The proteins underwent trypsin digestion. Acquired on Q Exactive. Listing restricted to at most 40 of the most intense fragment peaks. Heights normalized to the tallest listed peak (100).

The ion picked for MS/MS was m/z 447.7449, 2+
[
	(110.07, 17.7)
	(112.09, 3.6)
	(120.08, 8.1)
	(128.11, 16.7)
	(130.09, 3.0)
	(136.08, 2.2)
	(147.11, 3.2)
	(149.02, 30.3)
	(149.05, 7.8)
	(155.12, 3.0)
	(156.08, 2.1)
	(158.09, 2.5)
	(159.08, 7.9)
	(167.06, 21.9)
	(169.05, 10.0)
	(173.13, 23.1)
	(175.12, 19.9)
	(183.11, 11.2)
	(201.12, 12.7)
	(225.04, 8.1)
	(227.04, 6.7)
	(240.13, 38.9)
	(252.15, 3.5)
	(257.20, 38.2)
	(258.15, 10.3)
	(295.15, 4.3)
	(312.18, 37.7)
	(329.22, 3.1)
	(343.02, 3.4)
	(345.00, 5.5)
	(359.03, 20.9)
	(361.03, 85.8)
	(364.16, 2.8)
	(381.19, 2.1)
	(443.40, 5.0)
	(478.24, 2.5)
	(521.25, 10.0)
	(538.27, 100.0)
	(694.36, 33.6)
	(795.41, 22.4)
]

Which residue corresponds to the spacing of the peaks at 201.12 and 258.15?
It works out to 57.03, which fits glycine (G) (residue mass 57.02).

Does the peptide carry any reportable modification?
No modification to report.

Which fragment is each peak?
- H immonium, 110.07
- R-NH3 immonium, 112.09
- y1-NH3, 158.09
- int(TG), 159.08
- a2, 173.13
- y1, 175.12
- b2-H2O, 183.11
- b2, 201.12
- b3-H2O, 240.13
- b3, 258.15
- y2-NH3, 295.15
- y2, 312.18
- int(PEH), 364.16
- y4-NH3, 521.25
- y4, 538.27
- y6, 694.36
- y7, 795.41

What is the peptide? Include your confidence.
1. VTGVPEHR, probability 99%

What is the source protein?
Peptide ABC transporter substrate-binding protein (FUT82_11305, A0AAE6IUE4, Treponema phagedenis), residues 53 to 60 (shared; other genes: 1).

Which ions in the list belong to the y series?
y1, y2, y4, y6 and y7.

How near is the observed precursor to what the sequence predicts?
Expected m/z 447.7432; deviation +3.7 ppm.

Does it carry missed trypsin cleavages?
It has none.